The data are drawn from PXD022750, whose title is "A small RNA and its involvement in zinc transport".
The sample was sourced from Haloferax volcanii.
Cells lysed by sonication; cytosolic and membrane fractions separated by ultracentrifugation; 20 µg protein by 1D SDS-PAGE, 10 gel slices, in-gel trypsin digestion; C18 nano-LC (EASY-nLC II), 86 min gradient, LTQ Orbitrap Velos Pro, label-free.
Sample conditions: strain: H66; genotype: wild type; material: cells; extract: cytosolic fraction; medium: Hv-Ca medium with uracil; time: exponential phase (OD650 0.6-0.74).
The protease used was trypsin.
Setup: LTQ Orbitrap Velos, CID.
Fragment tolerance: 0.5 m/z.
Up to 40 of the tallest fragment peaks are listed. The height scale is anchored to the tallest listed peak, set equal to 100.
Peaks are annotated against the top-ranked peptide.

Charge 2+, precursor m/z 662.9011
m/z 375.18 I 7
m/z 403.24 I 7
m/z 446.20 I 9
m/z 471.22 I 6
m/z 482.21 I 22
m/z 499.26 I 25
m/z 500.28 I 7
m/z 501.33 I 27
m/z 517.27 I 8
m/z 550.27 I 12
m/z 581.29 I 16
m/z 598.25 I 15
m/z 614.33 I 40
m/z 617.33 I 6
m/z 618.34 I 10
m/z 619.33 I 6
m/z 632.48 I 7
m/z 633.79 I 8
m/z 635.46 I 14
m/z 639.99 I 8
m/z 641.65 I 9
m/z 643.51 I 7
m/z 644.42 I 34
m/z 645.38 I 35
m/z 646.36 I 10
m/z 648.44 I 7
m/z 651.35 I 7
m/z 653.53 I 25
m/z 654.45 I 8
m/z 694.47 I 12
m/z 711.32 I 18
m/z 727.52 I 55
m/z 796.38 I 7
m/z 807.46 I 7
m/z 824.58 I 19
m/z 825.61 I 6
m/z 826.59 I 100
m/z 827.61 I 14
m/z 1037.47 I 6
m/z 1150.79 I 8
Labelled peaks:
* 501.33 = y4
* 614.33 = y5
* 727.52 = y6
* 826.59 = y7
* 499.26 = b5
* 598.25 = b6
* 711.32 = b7
* 824.58 = b8
* 1037.47 = b10
* 1150.79 = b11
* 482.21 = b5-NH3
* 581.29 = b6-NH3
* 694.47 = b7-NH3
* 807.46 = b8-NH3
* 471.22 = a5
* 500.28 = b5 M+1
* 825.61 = b8 M+1
* 827.61 = y7 M+1
Sequence: GLDNVVIINVLR
Certainty: firm, 99%
Competing matches: -
Chemical formula: C59H105N17O17
Mass error: +0.2 ppm
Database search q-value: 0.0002
Protein: Uracil phosphoribosyltransferase (upp, A0A558GEF9)
Residues: 75-86
Precursor neutral mass: 1323.788 Da